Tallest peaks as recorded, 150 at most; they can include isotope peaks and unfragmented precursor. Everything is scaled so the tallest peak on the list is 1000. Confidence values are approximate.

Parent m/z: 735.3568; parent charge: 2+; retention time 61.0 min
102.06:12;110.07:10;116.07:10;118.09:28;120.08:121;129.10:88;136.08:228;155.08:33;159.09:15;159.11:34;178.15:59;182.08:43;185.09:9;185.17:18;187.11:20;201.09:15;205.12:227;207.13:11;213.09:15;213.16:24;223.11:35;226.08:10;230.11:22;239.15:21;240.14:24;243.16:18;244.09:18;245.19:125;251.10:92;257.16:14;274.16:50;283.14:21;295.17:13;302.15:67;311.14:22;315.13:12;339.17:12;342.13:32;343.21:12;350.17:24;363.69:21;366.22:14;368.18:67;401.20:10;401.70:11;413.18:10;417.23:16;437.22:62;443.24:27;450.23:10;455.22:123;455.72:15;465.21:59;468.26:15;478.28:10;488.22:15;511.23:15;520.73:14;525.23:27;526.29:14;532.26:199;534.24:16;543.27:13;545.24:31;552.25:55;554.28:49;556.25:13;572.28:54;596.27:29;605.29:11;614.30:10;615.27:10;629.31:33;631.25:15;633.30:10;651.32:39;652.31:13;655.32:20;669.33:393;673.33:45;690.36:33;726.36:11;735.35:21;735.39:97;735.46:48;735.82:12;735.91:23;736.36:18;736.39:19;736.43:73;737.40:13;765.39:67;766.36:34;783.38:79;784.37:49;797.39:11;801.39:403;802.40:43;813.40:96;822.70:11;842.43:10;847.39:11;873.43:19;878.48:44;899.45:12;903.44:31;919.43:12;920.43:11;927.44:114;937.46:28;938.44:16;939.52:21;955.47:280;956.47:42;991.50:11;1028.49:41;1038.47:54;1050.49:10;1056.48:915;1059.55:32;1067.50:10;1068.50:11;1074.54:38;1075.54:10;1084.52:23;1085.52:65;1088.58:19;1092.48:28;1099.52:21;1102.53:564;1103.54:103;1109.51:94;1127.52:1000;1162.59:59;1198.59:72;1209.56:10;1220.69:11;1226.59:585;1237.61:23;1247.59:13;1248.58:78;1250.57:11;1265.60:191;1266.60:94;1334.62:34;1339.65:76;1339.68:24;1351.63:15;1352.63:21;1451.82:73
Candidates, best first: {"KQWETQPGFYSV": "99%"}
Monoisotopic mass: 1468.6987 Da
Mass error: +0.2 ppm
Share of listed intensity explained: 40%
Backbone bonds with an ion: 9 of 11
Protein: Importin-11 (IPO11, Q9UI26)
Protein's organism: Homo sapiens
Neutral mass: 1468.699 Da
Explained peaks:
immonium E: 102.06
y1: 118.09
immonium F: 120.08
immonium Y: 136.08
immonium W: 159.09
y2-H2O: 187.11
y2: 205.12
b2-H2O: 239.15
b2-NH3: 240.14
b2: 257.16
int PGF: 302.15
y3-H2O: 350.17
y3: 368.18
b6++: 401.20
b3: 443.24
int PGFY: 465.21
int QWET: 545.24
int PGFYS: 552.25
b4: 572.28
b10++: 633.30
y6-H2O: 651.32
b5-H2O: 655.32
y6: 669.33
b5: 673.33
precursor-H2O++: 726.36
precursor++: 735.35
b6-H2O: 783.38
b6-NH3: 784.37
y7: 797.39
b6: 801.39
b6 13C: 802.40
b8-H2O: 937.46
b8-NH3: 938.44
b8: 955.47
b8 13C: 956.47
a9: 1074.54
a9 13C: 1075.54
b9-H2O: 1084.52
b9: 1102.53
b9 13C: 1103.54
a10: 1237.61
b10-H2O: 1247.59
b10-NH3: 1248.58
b10: 1265.60
b10 13C: 1266.60
b11-H2O: 1334.62
b11: 1352.63

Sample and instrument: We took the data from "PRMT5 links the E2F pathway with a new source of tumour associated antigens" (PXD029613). Organism(s): Homo sapiens. HLA class I complexes immunoprecipitated with W6/32 antibody, eluted with acetic acid, peptides separated on ProSwift RP-1S into two pooled fractions (even/odd), label-free, Orbitrap Fusion Lumos. Recorded for this sample: strain: HCT116; material: colon cancer cells. The peptides under study were measured in the absence of a protease digestion step. For these measurements the instrument was Orbitrap Fusion Lumos.